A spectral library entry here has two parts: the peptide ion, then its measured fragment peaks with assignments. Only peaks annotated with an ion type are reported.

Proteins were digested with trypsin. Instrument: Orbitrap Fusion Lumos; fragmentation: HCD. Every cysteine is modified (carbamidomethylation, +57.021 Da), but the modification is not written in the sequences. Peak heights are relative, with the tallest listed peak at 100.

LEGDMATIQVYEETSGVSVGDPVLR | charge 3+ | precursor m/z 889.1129
136.076 19 [Y immonium]
159.113 4 [int. VS-CO]
175.119 14 [y(1)+]
187.108 3 [int. VS]
197.129 4 [int. PV]
200.139 3 [int. QV-CO]
213.087 3 [int. DP]
215.139 8 [a(2)+]
228.135 4 [int. QV]
231.098 2 [int. ET]
241.082 3 [int. EE-H2O]
242.151 5 [int. IQ]
243.134 7 [b(2)+]
259.093 5 [int. EE]
263.140 2 [int. VY]
265.119 4 [int. YE-CO]
271.177 3 [y(2)-NH3+]
288.204 3 [y(2)+]
293.114 10 [int. YE]
302.099 3 [int. EGD]
343.198 3 [int. TIQ]
415.184 4 [b(4)+]
422.157 5 [int. YEE]
467.298 5 [y(4)-NH3+]
484.325 100 [y(4)+]
599.353 6 [y(5)+]
617.260 4 [b(6)+]
656.374 33 [y(6)+]
700.299 10 [b(7)-H2O+]
718.308 6 [b(7)+]
755.442 15 [y(7)+]
813.384 5 [b(8)-H2O+]
831.392 5 [b(8)+]
842.475 53 [y(8)+]
941.442 3 [b(9)-H2O+]
941.544 8 [y(9)+]
959.452 6 [b(9)+]
998.565 22 [y(10)+]
1040.514 4 [b(10)-H2O+]
1058.521 8 [b(10)+]
1085.597 14 [y(11)+]
1186.647 7 [y(12)+]
1315.683 4 [y(13)+]
1444.729 3 [y(14)+]
1607.796 3 [y(15)+]
Confidence in the match: firm, 99%

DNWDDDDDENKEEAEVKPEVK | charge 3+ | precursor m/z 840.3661
129.103 39 [y(1)-H2O+]
130.087 9 [y(1)-NH3+]
147.113 14 [y(1)+]
159.092 100 [W immonium]
199.109 7 [int. PE-CO]
201.088 7 [int. EA]
202.082 8 [a(2)+]
212.067 7 [b(2)-H2O+]
213.052 11 [b(2)-NH3+]
227.103 31 [int. PE]
228.172 7 [y(2)-H2O+]
230.078 23 [b(2)+]
231.062 11 [int. DD]
243.146 6 [int. NK]
244.094 4 [int. EN]
245.078 5 [int. DE]
246.182 36 [y(2)+]
302.115 4 [int. WD]
326.172 24 [int. PEV]
330.131 4 [int. EEA]
346.089 7 [int. DDD]
355.198 5 [int. KPE]
357.215 4 [y(3)-H2O+]
399.131 7 [b(3)-NH3+]
454.268 12 [y(4)-H2O+]
459.174 4 [int. EEAE]
461.117 5 [int. DDDD]
472.278 90 [y(4)+]
600.373 21 [y(5)+]
699.439 10 [y(6)+]
822.410 4 [y(14)++]
828.484 7 [y(7)+]
899.520 14 [y(8)+]
1028.569 12 [y(9)+]
1052.468 7 [y(18)++]
1139.593 5 [y(10)-H2O+]
1157.609 13 [y(10)+]
1285.696 4 [y(11)+]
Confidence in the match: firm, 99%